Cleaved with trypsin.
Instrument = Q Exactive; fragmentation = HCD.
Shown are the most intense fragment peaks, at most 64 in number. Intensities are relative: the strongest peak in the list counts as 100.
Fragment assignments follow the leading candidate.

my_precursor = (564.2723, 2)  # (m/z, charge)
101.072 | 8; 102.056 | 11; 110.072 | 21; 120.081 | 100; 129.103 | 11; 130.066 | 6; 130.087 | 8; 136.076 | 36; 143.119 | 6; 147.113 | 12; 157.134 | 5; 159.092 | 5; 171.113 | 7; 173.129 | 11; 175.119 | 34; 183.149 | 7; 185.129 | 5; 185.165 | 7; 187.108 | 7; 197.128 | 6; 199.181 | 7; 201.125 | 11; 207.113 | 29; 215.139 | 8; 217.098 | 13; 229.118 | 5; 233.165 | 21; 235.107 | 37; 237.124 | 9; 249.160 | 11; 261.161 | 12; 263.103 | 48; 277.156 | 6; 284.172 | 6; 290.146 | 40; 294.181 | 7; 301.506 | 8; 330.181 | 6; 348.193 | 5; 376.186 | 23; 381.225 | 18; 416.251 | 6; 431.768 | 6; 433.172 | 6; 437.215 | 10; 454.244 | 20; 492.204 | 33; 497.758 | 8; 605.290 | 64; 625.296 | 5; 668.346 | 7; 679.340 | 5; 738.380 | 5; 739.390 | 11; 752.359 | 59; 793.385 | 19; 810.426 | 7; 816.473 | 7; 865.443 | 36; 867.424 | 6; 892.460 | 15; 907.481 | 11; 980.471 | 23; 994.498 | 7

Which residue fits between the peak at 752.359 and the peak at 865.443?
A gap of 113.084 fits leucine or isoleucine (L/I), residue mass 113.084.

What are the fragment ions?
175.119,y1 +R
290.146,y2 +D
492.204,y4 +SD
605.290,y5 +L
752.359,y6 +F
865.443,y7 +L
980.471,y8 +D
263.103,b2 +FD
376.186,b3 +L
235.107,a2
348.193,a3
173.129,int LS-CO
201.125,int LS
229.118,int DL
233.165,int LF-CO
261.161,int LF
120.081,immonium F

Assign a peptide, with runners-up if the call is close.
FDLFLSDDR
Match confidence: confident, 99%
Alternative assignments: none
Looks chimeric with: EPLVFLSPAADIQHR, charge 3, m/z 564.97; its peaks: y5 668.346, y6 739.390, y7 810.426, y8 907.481